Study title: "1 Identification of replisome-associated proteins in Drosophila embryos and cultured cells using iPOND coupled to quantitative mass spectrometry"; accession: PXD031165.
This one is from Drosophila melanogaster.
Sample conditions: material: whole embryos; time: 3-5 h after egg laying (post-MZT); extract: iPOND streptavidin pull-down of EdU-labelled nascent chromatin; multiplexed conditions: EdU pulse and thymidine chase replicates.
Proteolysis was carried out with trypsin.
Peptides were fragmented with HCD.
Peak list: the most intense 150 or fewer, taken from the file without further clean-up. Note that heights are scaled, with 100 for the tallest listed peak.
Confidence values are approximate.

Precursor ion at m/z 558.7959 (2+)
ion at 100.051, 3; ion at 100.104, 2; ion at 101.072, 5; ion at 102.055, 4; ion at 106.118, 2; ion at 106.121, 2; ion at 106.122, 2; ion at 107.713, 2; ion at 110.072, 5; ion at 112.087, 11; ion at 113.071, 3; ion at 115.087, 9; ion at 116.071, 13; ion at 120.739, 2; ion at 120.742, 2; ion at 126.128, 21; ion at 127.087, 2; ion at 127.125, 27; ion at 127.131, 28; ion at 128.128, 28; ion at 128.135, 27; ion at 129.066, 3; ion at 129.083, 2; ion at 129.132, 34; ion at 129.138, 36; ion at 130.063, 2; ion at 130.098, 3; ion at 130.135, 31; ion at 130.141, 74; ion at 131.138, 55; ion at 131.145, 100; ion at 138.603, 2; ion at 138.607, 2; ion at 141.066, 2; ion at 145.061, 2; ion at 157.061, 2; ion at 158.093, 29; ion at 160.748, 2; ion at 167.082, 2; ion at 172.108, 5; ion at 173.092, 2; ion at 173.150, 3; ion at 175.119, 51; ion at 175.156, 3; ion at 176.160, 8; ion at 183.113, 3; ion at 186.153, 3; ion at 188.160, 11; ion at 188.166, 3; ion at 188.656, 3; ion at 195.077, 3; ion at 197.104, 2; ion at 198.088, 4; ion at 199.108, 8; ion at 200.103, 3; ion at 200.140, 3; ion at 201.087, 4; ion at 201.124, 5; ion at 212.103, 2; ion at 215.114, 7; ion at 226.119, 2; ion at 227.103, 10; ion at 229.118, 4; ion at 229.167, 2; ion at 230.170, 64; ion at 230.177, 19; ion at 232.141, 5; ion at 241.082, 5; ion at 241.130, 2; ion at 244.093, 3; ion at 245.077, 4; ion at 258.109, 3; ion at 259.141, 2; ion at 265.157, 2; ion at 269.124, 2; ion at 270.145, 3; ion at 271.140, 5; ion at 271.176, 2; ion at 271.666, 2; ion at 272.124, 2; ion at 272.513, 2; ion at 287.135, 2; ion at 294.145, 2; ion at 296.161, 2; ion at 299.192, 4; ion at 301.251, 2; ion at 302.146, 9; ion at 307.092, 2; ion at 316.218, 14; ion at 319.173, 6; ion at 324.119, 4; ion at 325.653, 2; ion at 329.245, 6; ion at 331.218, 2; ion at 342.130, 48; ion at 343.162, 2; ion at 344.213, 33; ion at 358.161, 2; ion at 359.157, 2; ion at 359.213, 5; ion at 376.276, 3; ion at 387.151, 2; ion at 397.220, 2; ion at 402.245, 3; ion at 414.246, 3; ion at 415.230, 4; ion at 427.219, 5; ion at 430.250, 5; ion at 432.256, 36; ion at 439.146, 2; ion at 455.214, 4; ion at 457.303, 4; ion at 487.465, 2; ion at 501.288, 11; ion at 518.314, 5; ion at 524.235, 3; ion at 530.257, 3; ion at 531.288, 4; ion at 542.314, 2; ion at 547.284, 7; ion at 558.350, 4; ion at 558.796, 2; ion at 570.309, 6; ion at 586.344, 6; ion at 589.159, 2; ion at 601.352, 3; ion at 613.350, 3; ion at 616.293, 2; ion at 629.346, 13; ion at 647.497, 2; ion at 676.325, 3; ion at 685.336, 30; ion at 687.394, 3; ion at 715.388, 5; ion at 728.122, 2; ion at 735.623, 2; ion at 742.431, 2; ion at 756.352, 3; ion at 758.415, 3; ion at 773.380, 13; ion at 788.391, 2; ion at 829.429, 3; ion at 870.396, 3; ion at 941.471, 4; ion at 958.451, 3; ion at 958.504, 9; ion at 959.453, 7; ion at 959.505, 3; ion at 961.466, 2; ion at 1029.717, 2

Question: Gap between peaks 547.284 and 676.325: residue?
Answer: Observed difference: 129.041. Matching residue: glutamate (E). Residue mass: 129.043.

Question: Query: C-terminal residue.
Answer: Arginine, symbol R.

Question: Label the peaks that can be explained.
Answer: 102.055 -> immonium E, 112.087 -> immonium R-NH3, 126.128 -> reporter, 127.125 -> reporter, 127.131 -> reporter, 128.128 -> reporter, 128.135 -> reporter, 129.132 -> reporter, 129.138 -> reporter, 130.135 -> reporter, 130.141 -> reporter, 131.138 -> reporter, 131.145 -> reporter, 158.093 -> y1-NH3, 175.119 -> y1, 215.114 -> y2-NH3, 230.170 -> cleaved tag, 232.141 -> y2, 302.146 -> y3-NH3, 316.218 -> a1, 319.173 -> y3, 324.119 -> int PED-H2O, 342.130 -> int PED, 344.213 -> b1, 358.161 -> int EDL, 414.246 -> y4-H2O, 415.230 -> y4-NH3, 432.256 -> y4, 455.214 -> int PEDL, 530.257 -> y5-NH3, 542.314 -> a3, 547.284 -> y5, 558.796 -> p++, 570.309 -> b3, 676.325 -> y6, 685.336 -> b4, 756.352 -> y7-NH3, 773.380 -> y7

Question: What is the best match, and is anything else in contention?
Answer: [+229.1629]-NPEDLSGR - very high

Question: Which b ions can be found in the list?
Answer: b1, b3 and b4.

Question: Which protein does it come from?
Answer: Transcription initiation factor TFIID subunit 1 (Taf1, P51123), residues 712 to 719 (other genes whose proteins hold it: 1).